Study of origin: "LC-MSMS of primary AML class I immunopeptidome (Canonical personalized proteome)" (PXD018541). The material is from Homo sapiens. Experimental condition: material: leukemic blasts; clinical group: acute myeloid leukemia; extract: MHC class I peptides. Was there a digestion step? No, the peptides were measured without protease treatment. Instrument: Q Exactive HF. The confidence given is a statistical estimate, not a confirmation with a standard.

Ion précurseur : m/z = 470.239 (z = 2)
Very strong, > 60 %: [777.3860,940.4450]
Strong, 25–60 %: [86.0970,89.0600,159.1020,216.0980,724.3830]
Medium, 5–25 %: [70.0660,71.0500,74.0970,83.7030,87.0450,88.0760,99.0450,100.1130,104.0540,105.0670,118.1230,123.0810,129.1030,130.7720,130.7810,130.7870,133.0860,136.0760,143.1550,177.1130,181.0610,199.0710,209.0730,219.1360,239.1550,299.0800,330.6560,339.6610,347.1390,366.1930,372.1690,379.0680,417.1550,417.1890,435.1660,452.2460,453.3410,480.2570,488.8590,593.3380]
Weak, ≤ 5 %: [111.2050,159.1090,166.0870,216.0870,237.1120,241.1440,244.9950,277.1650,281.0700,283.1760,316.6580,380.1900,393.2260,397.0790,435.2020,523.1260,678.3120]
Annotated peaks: y1 +F at 166.0870; y3 +AR at 393.2260; y4 +S at 480.2570; y5 +L at 593.3380; y6 +M at 724.3830; b2 +SQ at 216.0980; b3 +M at 347.1390; b2-NH3 at 199.0710; immonium L/I at 86.0970; immonium M at 104.0540
Candidates:
1. SQMLSARF | 99%
Mods: none
Molecular formula: C40H66N12O12S
Protein's organism: Homo sapiens
Measured neutral mass: 938.463 Da
Order not shown by the fragments: S1-Q2, A6-R7